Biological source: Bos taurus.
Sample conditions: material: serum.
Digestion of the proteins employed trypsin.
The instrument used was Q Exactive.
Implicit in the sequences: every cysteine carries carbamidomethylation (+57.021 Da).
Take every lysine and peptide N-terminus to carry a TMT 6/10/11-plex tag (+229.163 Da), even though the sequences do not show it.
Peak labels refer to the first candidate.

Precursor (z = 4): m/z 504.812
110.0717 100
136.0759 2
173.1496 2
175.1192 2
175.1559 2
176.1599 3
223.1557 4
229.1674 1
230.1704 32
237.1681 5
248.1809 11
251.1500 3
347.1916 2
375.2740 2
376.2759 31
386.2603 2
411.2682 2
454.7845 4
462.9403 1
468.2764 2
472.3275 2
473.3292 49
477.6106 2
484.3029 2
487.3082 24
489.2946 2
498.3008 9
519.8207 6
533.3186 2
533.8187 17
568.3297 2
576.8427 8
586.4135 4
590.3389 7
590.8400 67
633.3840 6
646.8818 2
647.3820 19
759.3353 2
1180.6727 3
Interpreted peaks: y1 +K (376.2759), y2 +P (473.3292), y2^2 (237.1681), y3 +L (586.4135), b3^2 +KYA (411.2682), b4^2 +S (454.7845), b5^2 +S (498.3008), b6^2 +A (533.8187), b7 +N (1180.6727), b7^2 (590.8400), b8^2 +L (647.3820), b9^3 +H (477.6106), b5-18^2 (489.2946), LH-28 internal (223.1557), LH internal (251.1500), immonium H (110.0717), immonium Y (136.0759), cleaved tag (230.1704)
Potential peptides: {"KYASSANLHLPK": 0.99}
PTMs: only the fixed ones; Molecular formula: C84[13C]12H157N20[15N]3O23; Calculated mass: 2015.2136 Da; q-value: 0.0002; Source protein: Alpha-1-antiproteinase (SERPINA1, P34955); Residues: 301-312; Organism: Bos taurus; Order not fixed by the main ion series: K1-A3